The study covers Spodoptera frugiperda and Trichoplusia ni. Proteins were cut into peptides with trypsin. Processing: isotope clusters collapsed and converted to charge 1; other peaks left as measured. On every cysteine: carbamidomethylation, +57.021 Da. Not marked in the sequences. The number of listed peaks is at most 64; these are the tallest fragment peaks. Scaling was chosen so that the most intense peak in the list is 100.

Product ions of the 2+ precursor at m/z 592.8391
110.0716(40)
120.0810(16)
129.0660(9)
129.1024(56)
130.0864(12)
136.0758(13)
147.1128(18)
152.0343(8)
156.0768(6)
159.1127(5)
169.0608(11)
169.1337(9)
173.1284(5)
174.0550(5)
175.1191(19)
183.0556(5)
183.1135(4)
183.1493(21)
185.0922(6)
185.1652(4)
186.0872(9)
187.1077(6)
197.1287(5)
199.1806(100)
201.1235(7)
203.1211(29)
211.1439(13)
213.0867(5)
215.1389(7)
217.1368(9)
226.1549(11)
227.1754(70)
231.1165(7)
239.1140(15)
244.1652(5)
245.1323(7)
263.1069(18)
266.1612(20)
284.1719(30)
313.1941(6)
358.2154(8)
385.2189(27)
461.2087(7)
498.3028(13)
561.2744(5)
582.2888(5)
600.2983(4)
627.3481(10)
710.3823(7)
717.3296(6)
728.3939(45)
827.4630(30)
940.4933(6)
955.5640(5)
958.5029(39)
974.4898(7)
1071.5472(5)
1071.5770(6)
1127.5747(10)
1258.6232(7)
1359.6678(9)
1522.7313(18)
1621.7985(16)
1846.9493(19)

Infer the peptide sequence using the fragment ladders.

The precursor has m/z 592.8391 and charge 2+, which gives a neutral mass of 1183.664 Da.

Starting from water plus a proton (19.018), the y series reads from the C-terminus:
y1 147.1128: +128.0950 = K
y2 284.1719: +137.0591 = H
y3 385.2189: +101.0470 = T
y4 498.3028: +113.0839 = L/I
y5 627.3481: +129.0453 = E
y6 728.3939: +101.0458 = T
y7 827.4630: +99.0691 = V
y8 958.5029: +131.0399 = M
y9 1071.5770: +113.0741 = L/I
What remains between the final y ion and the whole peptide (MH+)? 113.09 = L/I

b series from the N-terminal end, starting value H+ (1.007):
b2 227.1754: +226.1681 = a mass that would fit L/I + L/I
b3 358.2154: +131.0400 = M

LLMVTEITHK, calculated mass 1183.663 Da, is the peptide that was matched. Caveat: nothing in these steps tells L from I.

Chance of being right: 99%
Matched peaks:
y1: 147.11
y2: 284.17
y3: 385.22
y4: 498.30
y5: 627.35
y6: 728.39
y7: 827.46
y8: 958.50
y9: 1071.58
b2: 227.18
b3: 358.22
y1-H2O: 129.10
y1-NH3: 130.09
y2-H2O: 266.16
y6-H2O: 710.38
y8-H2O: 940.49
a2: 199.18
internal VT-CO: 173.13
internal VT-H2O: 183.11
internal IT-H2O: 197.13
internal VT: 201.12
internal MV-CO: 203.12
internal IT: 215.14
internal LM-CO: 217.14
internal MV: 231.12
internal TH: 239.11
internal LM: 245.13
internal MVTE: 461.21
Imm-H: 110.07